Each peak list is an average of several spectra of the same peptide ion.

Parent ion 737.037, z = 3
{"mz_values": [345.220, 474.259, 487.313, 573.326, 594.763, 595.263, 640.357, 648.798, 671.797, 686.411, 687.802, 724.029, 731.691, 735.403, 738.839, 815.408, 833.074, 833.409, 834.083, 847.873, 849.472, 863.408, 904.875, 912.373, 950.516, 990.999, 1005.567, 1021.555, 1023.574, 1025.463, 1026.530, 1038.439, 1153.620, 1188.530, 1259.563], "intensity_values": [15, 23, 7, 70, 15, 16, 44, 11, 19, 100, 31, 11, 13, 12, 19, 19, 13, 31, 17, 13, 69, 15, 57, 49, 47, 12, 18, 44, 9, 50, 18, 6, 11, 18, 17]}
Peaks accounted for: {"345.220": "y3 +GLR", "474.259": "y4 +E", "573.326": "y5 +V", "686.411": "y6 +I", "849.472": "y7 +Y", "950.516": "y8 +T", "1021.555": "y9 +A", "912.373": "b8", "1025.463": "b9 +L", "1188.530": "b10 +Y", "594.763": "b10++", "1259.563": "b11 +A", "640.357": "y11-H2O++", "671.797": "b12-H2O++", "595.263": "b10++ isotope"}
Call: EAIQHSMDLYATYIVEGLR, probability 99%
Explained intensity: 63%
Bond coverage: 9 of 18

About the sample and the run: Source species: Zea mays. Fragmentation = CID.